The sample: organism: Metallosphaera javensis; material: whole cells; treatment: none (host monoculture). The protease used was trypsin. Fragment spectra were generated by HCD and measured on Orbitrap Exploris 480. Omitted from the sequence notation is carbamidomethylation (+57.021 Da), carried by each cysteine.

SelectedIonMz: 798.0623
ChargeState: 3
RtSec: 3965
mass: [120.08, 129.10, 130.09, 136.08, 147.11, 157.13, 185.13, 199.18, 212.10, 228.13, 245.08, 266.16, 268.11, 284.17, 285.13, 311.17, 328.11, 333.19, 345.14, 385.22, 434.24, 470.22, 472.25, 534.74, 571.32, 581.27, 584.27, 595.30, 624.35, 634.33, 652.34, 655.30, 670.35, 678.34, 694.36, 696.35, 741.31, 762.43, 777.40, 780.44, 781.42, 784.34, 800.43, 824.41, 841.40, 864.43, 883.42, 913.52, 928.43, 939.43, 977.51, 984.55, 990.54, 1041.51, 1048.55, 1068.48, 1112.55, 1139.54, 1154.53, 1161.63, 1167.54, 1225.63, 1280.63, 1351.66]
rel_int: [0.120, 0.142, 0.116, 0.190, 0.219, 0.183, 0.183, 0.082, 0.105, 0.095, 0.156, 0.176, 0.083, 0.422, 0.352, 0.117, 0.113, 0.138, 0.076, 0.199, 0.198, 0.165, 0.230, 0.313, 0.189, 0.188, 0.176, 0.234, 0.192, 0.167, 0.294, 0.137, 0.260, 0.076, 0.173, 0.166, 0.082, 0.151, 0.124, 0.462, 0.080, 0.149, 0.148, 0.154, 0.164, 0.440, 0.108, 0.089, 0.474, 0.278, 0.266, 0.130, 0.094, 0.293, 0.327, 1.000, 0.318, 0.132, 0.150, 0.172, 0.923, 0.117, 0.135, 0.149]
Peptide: FHPNVTQDEVIALSM(+15.99)IM(+15.99)TWK
Probability: 0.99
Not ruled out: none in contention
PTMs: oxidation on M15 and oxidation on M17
Formula: C107H166N26O32S2
Calculated mass: 2391.1603 Da
Mass error: +2.0 ppm
Share of listed intensity explained: 68%
Bond coverage: 16 of 19
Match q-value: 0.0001
Residues the ladder does not order: F1-H2, P3-V5
Labelled peaks: 1068.48 -> b9, 1167.54 -> b10, 928.43 -> y7, 864.43 -> y7-64, 285.13 -> b2, 1048.55 -> y9-64, 1112.55 -> y9, 534.74 -> b9^2+, 1041.51 -> y8, 939.43 -> b8, 977.51 -> y8-64, 595.30 -> b5, 147.11 -> y1, 434.24 -> y3, 581.27 -> y4, 157.13 -> internal IA-28, 185.13 -> internal IA, 584.27 -> b10^2+, 694.36 -> y5, 1161.63 -> y10-64, 696.35 -> b6, 470.22 -> b8^2+, 841.40 -> y6, 245.08 -> internal DE, 824.41 -> b7, 1351.66 -> b12, 129.10 -> y1-18, 333.19 -> y2, 655.30 -> internal PNVTQD, 1280.63 -> b11, 1139.54 -> a10, 777.40 -> y6-64, 120.08 -> immonium F, 1225.63 -> y10, 311.17 -> internal PNV, 130.09 -> y1-17, 212.10 -> internal PN, 345.14 -> internal TQD, 678.34 -> b6-18